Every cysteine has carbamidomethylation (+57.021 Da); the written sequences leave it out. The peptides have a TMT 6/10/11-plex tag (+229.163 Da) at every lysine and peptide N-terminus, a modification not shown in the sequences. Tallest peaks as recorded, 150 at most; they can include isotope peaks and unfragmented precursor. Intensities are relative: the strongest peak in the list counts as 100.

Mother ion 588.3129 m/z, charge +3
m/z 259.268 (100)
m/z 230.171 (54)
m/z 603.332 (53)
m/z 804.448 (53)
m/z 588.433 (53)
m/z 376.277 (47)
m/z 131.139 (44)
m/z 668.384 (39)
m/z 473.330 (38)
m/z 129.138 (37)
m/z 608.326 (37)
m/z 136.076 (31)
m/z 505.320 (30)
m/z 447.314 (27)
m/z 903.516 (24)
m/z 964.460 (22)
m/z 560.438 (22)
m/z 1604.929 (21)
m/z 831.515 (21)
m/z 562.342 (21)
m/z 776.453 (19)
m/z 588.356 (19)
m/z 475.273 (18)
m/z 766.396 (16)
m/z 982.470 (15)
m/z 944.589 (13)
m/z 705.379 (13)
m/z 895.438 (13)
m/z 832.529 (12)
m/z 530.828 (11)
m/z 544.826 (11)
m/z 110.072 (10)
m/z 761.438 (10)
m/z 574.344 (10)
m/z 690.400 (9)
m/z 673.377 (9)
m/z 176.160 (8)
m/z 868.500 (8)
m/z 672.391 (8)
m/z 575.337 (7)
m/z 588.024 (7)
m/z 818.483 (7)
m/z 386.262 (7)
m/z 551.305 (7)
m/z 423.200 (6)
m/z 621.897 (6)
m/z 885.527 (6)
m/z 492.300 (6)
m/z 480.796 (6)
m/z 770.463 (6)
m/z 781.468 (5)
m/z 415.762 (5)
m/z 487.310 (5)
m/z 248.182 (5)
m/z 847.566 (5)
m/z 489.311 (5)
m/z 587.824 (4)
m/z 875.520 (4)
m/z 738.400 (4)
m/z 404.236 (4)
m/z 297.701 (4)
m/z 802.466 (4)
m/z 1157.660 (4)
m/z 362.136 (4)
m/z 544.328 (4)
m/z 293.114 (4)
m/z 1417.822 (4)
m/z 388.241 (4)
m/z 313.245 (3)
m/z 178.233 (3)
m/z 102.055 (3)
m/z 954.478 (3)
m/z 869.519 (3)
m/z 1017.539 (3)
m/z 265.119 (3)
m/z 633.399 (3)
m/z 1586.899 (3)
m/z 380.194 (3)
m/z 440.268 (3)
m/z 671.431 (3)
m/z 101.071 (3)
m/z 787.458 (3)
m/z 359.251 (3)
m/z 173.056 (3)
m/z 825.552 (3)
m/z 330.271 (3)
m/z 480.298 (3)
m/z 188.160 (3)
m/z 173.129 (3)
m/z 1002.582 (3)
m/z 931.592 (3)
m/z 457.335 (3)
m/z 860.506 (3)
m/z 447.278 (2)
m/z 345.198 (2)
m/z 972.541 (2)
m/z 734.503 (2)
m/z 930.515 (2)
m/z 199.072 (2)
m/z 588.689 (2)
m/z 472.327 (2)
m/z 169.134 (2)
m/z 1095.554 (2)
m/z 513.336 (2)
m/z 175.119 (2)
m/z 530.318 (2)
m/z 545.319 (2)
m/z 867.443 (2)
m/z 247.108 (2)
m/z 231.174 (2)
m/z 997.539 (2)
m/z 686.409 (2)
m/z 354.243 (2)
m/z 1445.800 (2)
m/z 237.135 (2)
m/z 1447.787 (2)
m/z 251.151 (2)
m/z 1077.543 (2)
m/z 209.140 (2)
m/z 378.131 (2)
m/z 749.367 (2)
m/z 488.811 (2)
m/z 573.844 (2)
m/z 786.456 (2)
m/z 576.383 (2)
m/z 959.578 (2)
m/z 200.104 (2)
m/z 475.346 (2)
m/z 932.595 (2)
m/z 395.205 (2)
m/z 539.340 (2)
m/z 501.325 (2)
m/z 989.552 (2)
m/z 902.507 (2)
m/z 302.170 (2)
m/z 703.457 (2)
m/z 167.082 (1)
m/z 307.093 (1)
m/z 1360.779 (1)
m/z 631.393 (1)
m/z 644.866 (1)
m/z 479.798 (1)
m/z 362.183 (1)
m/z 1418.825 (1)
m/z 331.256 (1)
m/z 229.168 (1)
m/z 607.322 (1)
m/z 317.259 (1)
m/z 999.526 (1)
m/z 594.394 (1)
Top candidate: SSAQYESLYEK
Confidence in the match: high
Chemical formula: C73[13C]8H125N15[15N]2O26; Error: -1.2 ppm; Matched intensity: 36%; Protein match: Uncharacterized zinc protease YmfH (ymfH, O31766); Protein positions: 294-304; Species: Bacillus subtilis
Assigned peaks: 101.071 [immonium Q]; 102.055 [immonium E]; 129.138 [tag reporter]; 131.139 [tag reporter]; 136.076 [immonium Y]; 230.171 [whole tag]; 231.174 [whole tag+i]; 359.251 [y1-NH3]; 376.277 [y1]; 404.236 [b2]; 447.278 [a3]; 475.273 [b3]; 487.310 [y2-H2O]; 505.320 [y2]; 575.337 [a4]; 603.332 [b4]; 668.384 [y3]; 738.400 [a5]; 749.367 [b5-NH3]; 766.396 [b5]; 781.468 [y4]; 867.443 [a6]; 868.500 [y5]; 895.438 [b6]; 954.478 [a7]; 964.460 [b7-H2O]; 982.470 [b7]; 997.539 [y6]; 1077.543 [b8-H2O]; 1095.554 [b8]

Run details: Organism of origin: Bacillus subtilis PY79. The sample: strain: PY79; material: mature spores; extract: high pH reversed-phase peptide fraction; fraction: 3. Proteins were cut into peptides with trypsin. Data acquired on Orbitrap Fusion.